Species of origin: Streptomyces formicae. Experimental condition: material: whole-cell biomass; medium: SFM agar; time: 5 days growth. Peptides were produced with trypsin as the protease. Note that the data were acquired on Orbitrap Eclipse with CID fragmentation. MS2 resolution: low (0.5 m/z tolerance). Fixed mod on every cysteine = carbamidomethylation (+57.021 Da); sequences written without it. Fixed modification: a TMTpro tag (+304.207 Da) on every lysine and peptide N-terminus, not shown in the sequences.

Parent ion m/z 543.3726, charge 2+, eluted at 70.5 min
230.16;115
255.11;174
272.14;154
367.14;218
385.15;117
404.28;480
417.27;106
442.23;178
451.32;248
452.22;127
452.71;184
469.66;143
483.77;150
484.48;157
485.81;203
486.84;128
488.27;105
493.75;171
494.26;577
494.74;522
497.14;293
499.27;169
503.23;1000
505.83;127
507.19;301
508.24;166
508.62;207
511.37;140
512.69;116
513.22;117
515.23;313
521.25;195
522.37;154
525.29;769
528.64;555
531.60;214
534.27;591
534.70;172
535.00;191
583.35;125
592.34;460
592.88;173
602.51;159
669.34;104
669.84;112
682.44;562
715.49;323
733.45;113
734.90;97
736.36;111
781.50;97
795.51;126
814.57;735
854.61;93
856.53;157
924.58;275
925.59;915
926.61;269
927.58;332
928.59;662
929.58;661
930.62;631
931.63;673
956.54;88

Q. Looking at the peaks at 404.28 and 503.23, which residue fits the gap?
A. Observed difference: 98.95. Matching residue: valine (V). Residue mass: 99.07.

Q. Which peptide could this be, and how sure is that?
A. {"VVVLVPR": 0.99}

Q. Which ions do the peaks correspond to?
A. b2 (503.23) | b5 (814.57) | prec-H2O(2+) (534.27) | y6 (682.44) | b1 (404.28) | b4 (715.49) | y2-NH3 (255.11) | b3 (602.51) | y2 (272.14) | y5 (583.35)

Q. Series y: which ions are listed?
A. y2, y5 and y6.

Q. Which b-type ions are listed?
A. b1, b2, b3, b4 and b5.